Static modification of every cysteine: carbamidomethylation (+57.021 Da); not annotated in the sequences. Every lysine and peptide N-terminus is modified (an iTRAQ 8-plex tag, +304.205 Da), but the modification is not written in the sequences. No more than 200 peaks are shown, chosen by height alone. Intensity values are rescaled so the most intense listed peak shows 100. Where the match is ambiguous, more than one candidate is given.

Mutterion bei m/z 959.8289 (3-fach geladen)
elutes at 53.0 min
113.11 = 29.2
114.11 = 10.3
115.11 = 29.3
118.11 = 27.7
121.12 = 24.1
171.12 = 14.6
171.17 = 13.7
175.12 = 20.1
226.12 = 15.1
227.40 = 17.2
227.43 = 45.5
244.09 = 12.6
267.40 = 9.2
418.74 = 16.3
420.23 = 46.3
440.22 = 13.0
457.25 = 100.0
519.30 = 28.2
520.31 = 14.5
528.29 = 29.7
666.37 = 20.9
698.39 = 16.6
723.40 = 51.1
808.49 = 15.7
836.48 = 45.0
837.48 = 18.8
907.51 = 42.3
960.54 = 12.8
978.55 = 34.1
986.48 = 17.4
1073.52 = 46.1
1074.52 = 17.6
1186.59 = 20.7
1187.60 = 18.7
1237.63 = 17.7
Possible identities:
  DVFGLAAGSDQLNVISCQGLAPQGR, secure
Elemental formula: C116[13C]7H201N36[15N]O40S | Explained intensity: 80% | Bond coverage: 15 of 24
Matched peaks:
- y(4), 457.25
- b(4), 723.40
- b(1), 420.23
- y(10), 1073.52
- b(5), 836.48
- b(6), 907.51
- b(7), 978.55
- y(5), 528.29
- reporter ion, 115.11
- reporter ion, 113.11
- b(2), 519.30
- reporter ion, 118.11
- reporter ion, 121.12
- b(3), 666.37
- y(11), 1186.59
- y(1), 175.12
- b(5)+i, 837.48
- b(10), 1237.63
- y(10)+i, 1074.52
- y(9), 986.48
- y(7), 698.39
- b(2)+i, 520.31
- y(4)-NH3, 440.22
- int(DQ), 244.09
- reporter ion, 114.11

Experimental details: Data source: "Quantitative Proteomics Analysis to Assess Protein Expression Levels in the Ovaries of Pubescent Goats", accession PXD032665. Organism: Capra hircus. Experimental condition: strain: Anhui white goat; material: ovary; itraq mix: prepubertal and pubertal ovaries. For digestion, trypsin was used. Tandem mass spectra were obtained on Q Exactive HF.